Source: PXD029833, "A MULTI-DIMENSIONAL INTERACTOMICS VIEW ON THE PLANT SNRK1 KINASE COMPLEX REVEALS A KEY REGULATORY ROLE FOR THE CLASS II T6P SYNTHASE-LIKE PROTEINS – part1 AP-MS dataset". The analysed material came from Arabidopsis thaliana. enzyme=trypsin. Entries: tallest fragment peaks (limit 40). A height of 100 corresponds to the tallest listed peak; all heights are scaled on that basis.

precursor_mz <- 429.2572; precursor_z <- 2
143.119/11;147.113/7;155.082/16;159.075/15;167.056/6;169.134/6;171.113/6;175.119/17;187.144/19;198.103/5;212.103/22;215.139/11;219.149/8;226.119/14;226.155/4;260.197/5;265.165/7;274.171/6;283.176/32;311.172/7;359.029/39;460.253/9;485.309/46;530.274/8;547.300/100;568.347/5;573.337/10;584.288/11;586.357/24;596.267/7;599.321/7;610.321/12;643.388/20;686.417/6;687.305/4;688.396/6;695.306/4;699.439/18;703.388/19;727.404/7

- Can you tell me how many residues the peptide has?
  It has 9 residues.

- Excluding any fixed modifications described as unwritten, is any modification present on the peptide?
  No, none to report.

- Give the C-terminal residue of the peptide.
  Lysine, written K.

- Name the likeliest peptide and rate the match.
  LTGTGPAIK
Reliability: high

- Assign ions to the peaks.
  147.113 = y1, 187.144 = a2, 215.139 = b2, 226.119 = internal GPA, 260.197 = y2, 485.309 = y5, 568.347 = y6-H2O, 586.357 = y6, 727.404 = y8-NH3

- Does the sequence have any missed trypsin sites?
  No missed sites.

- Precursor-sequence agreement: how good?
  Calculated m/z 429.2582 implies an error of -2.3 ppm.